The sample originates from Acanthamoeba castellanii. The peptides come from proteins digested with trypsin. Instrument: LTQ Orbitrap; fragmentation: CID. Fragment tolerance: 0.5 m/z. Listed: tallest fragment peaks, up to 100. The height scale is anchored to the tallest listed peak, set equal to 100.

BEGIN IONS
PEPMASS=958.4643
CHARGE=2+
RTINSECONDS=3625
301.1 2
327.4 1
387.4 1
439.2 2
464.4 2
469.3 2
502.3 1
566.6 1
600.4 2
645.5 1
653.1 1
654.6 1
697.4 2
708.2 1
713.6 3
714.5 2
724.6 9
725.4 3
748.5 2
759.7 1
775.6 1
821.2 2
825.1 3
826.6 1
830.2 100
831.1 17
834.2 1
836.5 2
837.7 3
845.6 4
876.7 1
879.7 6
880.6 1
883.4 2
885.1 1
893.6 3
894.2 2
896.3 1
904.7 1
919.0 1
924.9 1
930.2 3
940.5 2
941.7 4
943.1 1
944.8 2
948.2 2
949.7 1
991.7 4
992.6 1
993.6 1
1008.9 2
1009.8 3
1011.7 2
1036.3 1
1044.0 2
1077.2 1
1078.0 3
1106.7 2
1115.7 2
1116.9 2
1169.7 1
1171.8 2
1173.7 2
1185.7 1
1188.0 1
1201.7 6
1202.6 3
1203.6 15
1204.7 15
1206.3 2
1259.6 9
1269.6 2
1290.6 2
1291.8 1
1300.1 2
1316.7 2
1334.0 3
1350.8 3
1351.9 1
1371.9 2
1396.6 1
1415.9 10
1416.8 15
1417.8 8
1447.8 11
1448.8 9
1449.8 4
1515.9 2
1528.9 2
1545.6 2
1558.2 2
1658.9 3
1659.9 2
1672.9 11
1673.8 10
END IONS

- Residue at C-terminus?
  K, that is, lysine.

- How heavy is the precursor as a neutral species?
  First m/z − 1.00728, then × 2: 1914.914 Da.

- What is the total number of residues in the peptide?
  A total of 17 residues.

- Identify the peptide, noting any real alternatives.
  - TGVPNPFPDFGWEIDPK (very strong)

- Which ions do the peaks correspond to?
  713.6 -> b7, 724.6 -> y12^2, 830.2 -> y14^2, 879.7 -> y15^2, 991.7 -> y8, 992.6 -> y8 isotope, 1203.6 -> y10, 1350.8 -> y11, 1351.9 -> y11 isotope, 1416.8 -> a13, 1447.8 -> y12, 1448.8 -> y12 isotope, 1658.9 -> y14, 1659.9 -> y14 isotope, 1672.9 -> b15, 1673.8 -> b15 isotope

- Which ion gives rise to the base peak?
  The peak at m/z 830.2 belongs to y14^2, i.e. the last 14 residues (PNPFPDFGWEIDPK), charge 2+.

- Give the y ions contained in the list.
  y8, y10, y11, y12, y14 and y15.